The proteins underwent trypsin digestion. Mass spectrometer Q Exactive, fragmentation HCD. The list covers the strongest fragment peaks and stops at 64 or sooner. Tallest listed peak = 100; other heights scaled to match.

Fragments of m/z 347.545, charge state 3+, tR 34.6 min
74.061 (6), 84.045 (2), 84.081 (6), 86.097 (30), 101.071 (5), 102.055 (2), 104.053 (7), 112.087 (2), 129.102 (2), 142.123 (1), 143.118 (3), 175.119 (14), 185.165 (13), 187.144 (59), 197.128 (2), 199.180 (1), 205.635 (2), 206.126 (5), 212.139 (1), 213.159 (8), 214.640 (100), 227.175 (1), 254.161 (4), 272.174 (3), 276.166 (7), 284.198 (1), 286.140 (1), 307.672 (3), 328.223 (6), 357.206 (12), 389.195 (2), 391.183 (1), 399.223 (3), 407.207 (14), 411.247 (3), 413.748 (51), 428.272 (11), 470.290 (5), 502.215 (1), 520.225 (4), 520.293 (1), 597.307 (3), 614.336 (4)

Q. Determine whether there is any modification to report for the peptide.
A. No modifications to list.

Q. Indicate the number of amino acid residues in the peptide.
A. 9 residues.

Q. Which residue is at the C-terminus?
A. It is arginine (R).

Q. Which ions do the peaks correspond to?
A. a1 (74.06); immonium L/I (86.10); immonium R-NH3 (112.09); y1 (175.12); internal LV-CO (185.17); a2 (187.14); b2-H2O (197.13); internal LL-CO (199.18); y3-NH3 2+ (206.13); internal LV (213.16); y3 2+ (214.64); internal LL (227.18); internal PR (254.16); internal LVA (284.20); internal VAD (286.14); y5 2+ (307.67); b3 (328.22); y6 2+ (357.21); internal LVAD (399.22); y3-NH3 (411.25); y7 2+ (413.75); y3 (428.27); y8 2+ (470.29); y5-NH3 (597.31); y5 (614.34)

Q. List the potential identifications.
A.
1. TLLVADPRR (confident)
Further peaks fit a co-eluting peptide: KMMEIMTR (3+, m/z 347.17): y2 (276.17); b3 (391.18); y3 (407.21); b4 (520.23); y4 (520.29)